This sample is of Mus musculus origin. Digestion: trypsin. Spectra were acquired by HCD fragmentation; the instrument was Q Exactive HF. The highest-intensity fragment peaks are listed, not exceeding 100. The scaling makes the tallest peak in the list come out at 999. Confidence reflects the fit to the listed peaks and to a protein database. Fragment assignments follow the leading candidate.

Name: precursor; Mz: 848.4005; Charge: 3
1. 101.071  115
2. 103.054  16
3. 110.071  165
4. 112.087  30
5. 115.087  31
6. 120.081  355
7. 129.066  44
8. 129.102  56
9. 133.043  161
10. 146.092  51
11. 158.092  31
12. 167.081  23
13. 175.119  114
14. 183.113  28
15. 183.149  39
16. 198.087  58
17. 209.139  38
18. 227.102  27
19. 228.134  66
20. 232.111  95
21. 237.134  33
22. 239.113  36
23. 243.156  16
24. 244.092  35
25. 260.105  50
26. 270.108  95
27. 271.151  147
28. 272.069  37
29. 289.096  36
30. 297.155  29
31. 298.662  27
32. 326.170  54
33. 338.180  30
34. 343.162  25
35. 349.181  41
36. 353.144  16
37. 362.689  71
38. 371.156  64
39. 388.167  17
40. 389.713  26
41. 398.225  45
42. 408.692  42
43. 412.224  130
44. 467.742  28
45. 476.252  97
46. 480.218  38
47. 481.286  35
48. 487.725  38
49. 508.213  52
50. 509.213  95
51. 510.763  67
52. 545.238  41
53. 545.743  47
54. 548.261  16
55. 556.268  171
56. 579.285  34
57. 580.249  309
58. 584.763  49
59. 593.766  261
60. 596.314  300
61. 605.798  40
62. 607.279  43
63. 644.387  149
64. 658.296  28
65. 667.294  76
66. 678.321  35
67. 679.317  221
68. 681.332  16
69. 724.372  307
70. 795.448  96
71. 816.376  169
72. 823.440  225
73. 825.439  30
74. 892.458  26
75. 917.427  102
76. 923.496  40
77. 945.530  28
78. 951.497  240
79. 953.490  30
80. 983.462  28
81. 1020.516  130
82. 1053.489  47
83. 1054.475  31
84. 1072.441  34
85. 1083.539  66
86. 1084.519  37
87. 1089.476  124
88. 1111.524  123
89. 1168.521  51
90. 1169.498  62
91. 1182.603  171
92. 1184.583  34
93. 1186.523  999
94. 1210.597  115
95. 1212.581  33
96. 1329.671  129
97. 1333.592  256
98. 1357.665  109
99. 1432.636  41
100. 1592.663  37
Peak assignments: {"101.071": "immonium Q", "110.071": "immonium H", "112.087": "immonium R-NH3", "120.081": "immonium F", "133.043": "immonium C(cam)", "158.092": "y1-NH3", "175.119": "y1", "209.139": "internal HV-CO", "228.134": "internal QV", "232.111": "internal C[+57.0215]V-CO", "237.134": "internal HV", "239.113": "internal TH", "243.156": "a3", "244.092": "internal DQ", "260.105": "internal C[+57.0215]V", "270.108": "internal PD[+57.0215]", "271.151": "b3", "289.096": "internal QC[+57.0215]", "298.662": "b6²⁺", "326.170": "internal PLD", "338.180": "internal THV", "343.162": "internal DQV", "349.181": "y3", "353.144": "internal PD[+57.0215]T-H2O", "362.689": "b7²⁺", "371.156": "internal PD[+57.0215]T", "408.692": "y7²⁺", "412.224": "b8²⁺", "467.742": "b9-NH3²⁺", "476.252": "b9²⁺", "481.286": "b5", "508.213": "internal PD[+57.0215]TH", "509.213": "y4", "545.238": "y9²⁺", "545.743": "y9²⁺ iso1", "556.268": "b10²⁺", "579.285": "b6-NH3", "580.249": "y5", "584.763": "y10-H2O²⁺", "593.766": "y10²⁺", "596.314": "b6", "605.798": "b11²⁺", "607.279": "internal PD[+57.0215]THV", "658.296": "y11-H2O²⁺", "667.294": "y11²⁺", "678.321": "internal PD[+57.0215]THVA", "679.317": "y6", "724.372": "b7", "795.448": "a8", "816.376": "y7", "823.440": "b8", "917.427": "y8", "951.497": "b9", "1072.441": "y9-NH3", "1083.539": "a10", "1089.476": "y9", "1111.524": "b10", "1168.521": "y10-H2O", "1169.498": "y10-NH3", "1182.603": "a11", "1186.523": "y10", "1210.597": "b11", "1329.671": "a12", "1333.592": "y11", "1357.665": "b12"}
Leading candidate: GGRPLDQVQC[+57.0215]VFPD[+57.0215]THVAC[+57.0215]SSR
Posterior probability: 0.75
Also possible: none close
Measured neutral mass: 2542.180 Da